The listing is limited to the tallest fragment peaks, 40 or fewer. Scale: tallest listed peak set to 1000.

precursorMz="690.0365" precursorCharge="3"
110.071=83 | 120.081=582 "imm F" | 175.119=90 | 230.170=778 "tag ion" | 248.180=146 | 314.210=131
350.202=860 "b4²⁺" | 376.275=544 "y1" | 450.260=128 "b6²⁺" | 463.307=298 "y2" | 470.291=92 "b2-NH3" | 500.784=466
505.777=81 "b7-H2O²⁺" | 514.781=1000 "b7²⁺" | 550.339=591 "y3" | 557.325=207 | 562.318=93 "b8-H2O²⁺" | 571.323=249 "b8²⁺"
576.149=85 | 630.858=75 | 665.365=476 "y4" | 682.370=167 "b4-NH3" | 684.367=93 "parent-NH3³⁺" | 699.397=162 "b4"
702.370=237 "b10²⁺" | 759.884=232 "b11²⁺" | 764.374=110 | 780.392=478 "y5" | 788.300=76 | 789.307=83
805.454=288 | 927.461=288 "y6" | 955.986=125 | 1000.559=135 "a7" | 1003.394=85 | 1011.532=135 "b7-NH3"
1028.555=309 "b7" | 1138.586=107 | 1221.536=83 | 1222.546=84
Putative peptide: [+229.1629]-TRPDLSEIFDDSSK[+229.1629]
Probability correct: 99%
Other contenders: none
Molecular formula: C84[13C]8H148N20[15N]2O31 | Error: -0.6 ppm | Cleavages seen: 9 of 13 | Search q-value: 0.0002 | Residues the ladder does not order: T1-D4, L5-S6

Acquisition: Protease: trypsin.